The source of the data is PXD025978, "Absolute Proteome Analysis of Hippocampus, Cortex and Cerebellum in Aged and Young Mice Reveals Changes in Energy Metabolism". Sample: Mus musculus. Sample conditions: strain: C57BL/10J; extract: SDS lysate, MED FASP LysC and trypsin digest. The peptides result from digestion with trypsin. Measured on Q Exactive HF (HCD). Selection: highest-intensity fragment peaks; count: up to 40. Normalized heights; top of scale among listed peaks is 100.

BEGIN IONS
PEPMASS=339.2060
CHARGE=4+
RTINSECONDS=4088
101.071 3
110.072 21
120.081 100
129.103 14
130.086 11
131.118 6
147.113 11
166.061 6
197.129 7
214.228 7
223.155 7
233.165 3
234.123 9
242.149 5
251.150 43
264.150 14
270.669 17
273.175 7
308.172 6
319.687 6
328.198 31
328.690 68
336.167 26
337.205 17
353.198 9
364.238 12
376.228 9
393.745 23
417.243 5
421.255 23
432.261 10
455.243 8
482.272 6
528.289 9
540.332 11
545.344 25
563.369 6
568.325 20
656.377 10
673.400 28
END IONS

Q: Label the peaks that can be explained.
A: immonium Q = 101.071 | immonium H = 110.072 | immonium F = 120.081 | y1-H2O = 129.103 | y1-NH3 = 130.086 | y1 = 147.113 | a2 = 223.155 | int. IQ = 242.149 | b2 = 251.150 | y4²⁺ = 273.175 | int. HLG = 308.172 | y5-H2O²⁺ = 328.198 | y5-NH3²⁺ = 328.690 | y5²⁺ = 337.205 | b3 = 364.238 | y6²⁺ = 393.745 | b4 = 421.255 | y3 = 432.261 | int. HLGF = 455.243 | a5 = 540.332 | y4 = 545.344 | b5 = 568.325 | y5-NH3 = 656.377 | y5 = 673.400

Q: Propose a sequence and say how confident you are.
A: LHLGFIQIREK
Match probability: 99%

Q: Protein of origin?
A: Putative RNA-binding protein Luc7-like 1 (Luc7l, Q9CYI4), residues 214 to 224.